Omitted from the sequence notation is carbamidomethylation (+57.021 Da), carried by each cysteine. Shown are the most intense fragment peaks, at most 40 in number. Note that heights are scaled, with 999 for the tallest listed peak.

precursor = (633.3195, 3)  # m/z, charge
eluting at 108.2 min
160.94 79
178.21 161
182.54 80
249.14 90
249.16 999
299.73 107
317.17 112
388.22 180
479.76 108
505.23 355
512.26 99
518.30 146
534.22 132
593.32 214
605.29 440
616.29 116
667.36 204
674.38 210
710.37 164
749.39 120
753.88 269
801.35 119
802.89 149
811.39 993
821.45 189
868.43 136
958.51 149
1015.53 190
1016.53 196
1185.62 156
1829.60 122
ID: YIDSSFGLGHFSTPLTR
P(correct): 0.99
Mods: none; Theoretical neutral mass: 1896.9370 Da; Cleavages seen: 8 of 16; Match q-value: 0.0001; Observed mass: 1896.937 Da
Labelled peaks:
160.94 79 [unknown]
178.21 161 [unknown]
182.54 80 [unknown]
249.14 90 [unknown]
249.16 999 [a_2]
299.73 107 [unknown]
317.17 112 [unknown]
388.22 180 [unknown]
479.76 108 [y_8(2+)]
505.23 355 [unknown]
512.26 99 [unknown]
518.30 146 [unknown]
534.22 132 [unknown]
593.32 214 [y_11(2+)]
605.29 440 [unknown]
616.29 116 [unknown]
667.36 204 [unknown]
674.38 210 [y_6]
710.37 164 [y_13(2+)]
749.39 120 [unknown]
753.88 269 [y_14(2+)]
801.35 119 [unknown]
802.89 149 [b_15-18(2+)]
811.39 993 [y_15(2+)]
821.45 189 [y_7]
868.43 136 [unknown]
958.51 149 [y_8]
1015.53 190 [y_9]
1016.53 196 [y_9+i]
1185.62 156 [y_11]
1829.60 122 [unknown]

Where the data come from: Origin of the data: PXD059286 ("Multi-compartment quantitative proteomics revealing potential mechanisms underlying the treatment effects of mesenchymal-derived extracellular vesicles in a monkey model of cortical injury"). Derived from Macaca mulatta. The sample: material: depleted plasma; health: cortical injury of primary motor cortex; time: 14 days after injury (before second infusion). Protease for the digest: trypsin. Acquisition details: instrument Orbitrap Fusion Lumos, fragmentation HCD.